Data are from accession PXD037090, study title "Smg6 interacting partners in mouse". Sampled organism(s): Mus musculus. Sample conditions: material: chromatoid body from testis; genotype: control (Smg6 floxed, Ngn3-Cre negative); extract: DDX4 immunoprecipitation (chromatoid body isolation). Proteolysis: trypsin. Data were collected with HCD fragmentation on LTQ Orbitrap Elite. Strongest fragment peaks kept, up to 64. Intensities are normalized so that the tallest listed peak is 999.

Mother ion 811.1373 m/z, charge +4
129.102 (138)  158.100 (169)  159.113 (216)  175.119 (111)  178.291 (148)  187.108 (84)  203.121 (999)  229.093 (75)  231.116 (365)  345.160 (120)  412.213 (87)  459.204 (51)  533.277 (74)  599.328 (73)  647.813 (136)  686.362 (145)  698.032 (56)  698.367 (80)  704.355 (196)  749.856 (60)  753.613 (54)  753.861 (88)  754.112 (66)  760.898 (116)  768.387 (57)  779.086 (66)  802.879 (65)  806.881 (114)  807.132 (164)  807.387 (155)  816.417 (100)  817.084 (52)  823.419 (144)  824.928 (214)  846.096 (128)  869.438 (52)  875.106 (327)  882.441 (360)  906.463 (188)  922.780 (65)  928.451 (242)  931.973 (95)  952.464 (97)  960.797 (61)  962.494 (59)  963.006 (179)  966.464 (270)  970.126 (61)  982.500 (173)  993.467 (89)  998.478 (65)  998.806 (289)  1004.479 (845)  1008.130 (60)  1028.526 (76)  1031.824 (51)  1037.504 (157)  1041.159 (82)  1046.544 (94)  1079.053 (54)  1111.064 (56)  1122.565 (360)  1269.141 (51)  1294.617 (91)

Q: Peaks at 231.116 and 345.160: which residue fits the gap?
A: Observed 114.044, residue mass 114.043, matched to asparagine (N).

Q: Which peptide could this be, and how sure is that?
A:
1. MVNNC[Carbamidomethyl]SSDLEKTVDQLINDLEHSSSIHR (prob. 99%)

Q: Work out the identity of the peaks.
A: 175.119 is y1, 203.121 is a2, 229.093 is internal-NN, 231.116 is b2, 345.160 is b3, 412.213 is y7²⁺, 459.204 is b4, 533.277 is y9²⁺, 599.328 is y5, 647.813 is y11²⁺, 686.362 is y6, 698.032 is y18³⁺, 698.367 is y18³⁺ isotope, 704.355 is y12²⁺, 753.613 is y26⁴⁺, 753.861 is y26⁴⁺ isotope, 754.112 is y26⁴⁺ 2nd isotope, 760.898 is y13²⁺, 806.881 is p-NH3⁴⁺, 807.132 is p-NH3⁴⁺ isotope, 807.387 is p-NH3⁴⁺ 2nd isotope, 816.417 is y14-NH3²⁺, 817.084 is y21³⁺, 823.419 is y7, 824.928 is y14²⁺, 846.096 is y22³⁺, 875.106 is y23³⁺, 882.441 is y15²⁺, 928.451 is y24³⁺, 931.973 is y16²⁺, 952.464 is y8, 966.464 is y25³⁺, 982.500 is y17²⁺, 1004.479 is y26³⁺, 1037.504 is y27³⁺, 1046.544 is y18²⁺, 1111.064 is y19²⁺, 1294.617 is y11